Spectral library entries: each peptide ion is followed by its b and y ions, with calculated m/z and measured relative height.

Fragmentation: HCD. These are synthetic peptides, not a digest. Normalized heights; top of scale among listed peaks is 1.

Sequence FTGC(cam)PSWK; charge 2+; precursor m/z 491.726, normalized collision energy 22
[147.113 0.020] [y1+]
[249.123 0.380] [b2+]
[333.192 0.020] [y2+]
[418.192 0.080] [y7++]
[420.224 0.010] [y3+]
[466.175 0.050] [b4+]
[517.277 0.200] [y4+]
[677.308 0.040] [y5+]
[734.329 1.000] [y6+]
[835.377 0.320] [y7+]

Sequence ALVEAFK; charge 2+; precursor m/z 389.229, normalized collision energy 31
[147.113 0.320] [y1+]
[185.128 0.350] [b2+]
[294.181 0.520] [y2+]
[365.218 0.490] [y3+]
[413.239 0.030] [b4+]
[494.261 0.530] [y4+]
[593.329 1.000] [y5+]
[706.413 0.120] [y6+]

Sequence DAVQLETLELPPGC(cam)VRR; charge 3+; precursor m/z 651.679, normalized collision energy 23
[187.071 0.210] [b2+]
[286.140 0.240] [b3+]
[372.700 0.010] [y6++]
[414.198 0.100] [b4+]
[421.227 0.150] [y7++]
[477.769 0.060] [y8++]
[527.282 0.090] [b5+]
[542.290 0.120] [y9++]
[590.319 0.070] [y4+]
[598.832 0.100] [y10++]
[649.356 0.310] [y11++]
[656.325 0.040] [b6+]
[713.877 0.600] [y12++]
[757.373 0.020] [b7+]
[770.419 0.840] [y13++]
[834.448 1.000] [y14++]
[870.457 0.020] [b8+]
[883.983 0.150] [y15++]
[999.499 0.020] [b9+]

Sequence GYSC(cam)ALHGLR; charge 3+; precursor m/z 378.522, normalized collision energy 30
[175.119 0.340] [y1+]
[221.092 0.110] [b2+]
[241.645 0.350] [y4++]
[288.203 0.060] [y2+]
[298.187 0.110] [y5++]
[333.706 0.150] [y6++]
[345.224 0.630] [y3+]
[413.721 0.280] [y7++]
[457.237 0.350] [y8++]
[482.283 1.000] [y4+]
[595.367 0.580] [y5+]
[666.405 0.830] [y6+]
[826.435 0.020] [y7+]

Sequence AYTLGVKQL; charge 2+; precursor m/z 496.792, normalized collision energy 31
[132.102 0.270] [y1+]
[235.108 0.980] [b2+]
[260.160 0.270] [y2+]
[329.218 0.030] [y6++]
[336.155 0.630] [b3+]
[379.742 0.020] [y7++]
[388.255 0.840] [y3+]
[487.324 0.110] [y4+]
[506.261 0.050] [b5+]
[544.345 1.000] [y5+]
[605.329 0.060] [b6+]
[657.429 0.440] [y6+]
[758.477 0.750] [y7+]
[861.483 0.130] [b8+]
[921.540 0.040] [y8+]

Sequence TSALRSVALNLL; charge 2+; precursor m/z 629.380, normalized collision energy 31
[132.102 0.040] [y1+]
[189.087 0.080] [b2+]
[245.186 0.290] [y2+]
[260.124 0.030] [b3+]
[358.208 0.010] [b7++]
[359.229 0.050] [y3+]
[393.727 0.050] [b8++]
[450.269 0.080] [b9++]
[507.291 0.220] [b10++]
[529.309 0.050] [b5+]
[563.833 0.210] [b11++]
[616.341 0.020] [b6+]
[715.410 0.190] [b7+]
[786.447 0.410] [b8+]
[885.552 0.020] [y8+]
[899.531 0.520] [b9+]
[998.636 0.020] [y9+]
[1013.574 1.000] [b10+]
[1069.673 0.020] [y10+]
[1126.658 0.080] [b11+]

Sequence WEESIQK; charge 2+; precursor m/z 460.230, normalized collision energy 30
[147.113 0.277] [y1+]
[275.171 0.362] [y2+]
[316.129 0.170] [b2+]
[388.255 0.096] [y3+]
[445.172 0.021] [b3+]
[475.287 0.372] [y4+]
[532.204 0.021] [b4+]
[604.330 0.798] [y5+]
[645.288 0.032] [b5+]
[733.373 1.000] [y6+]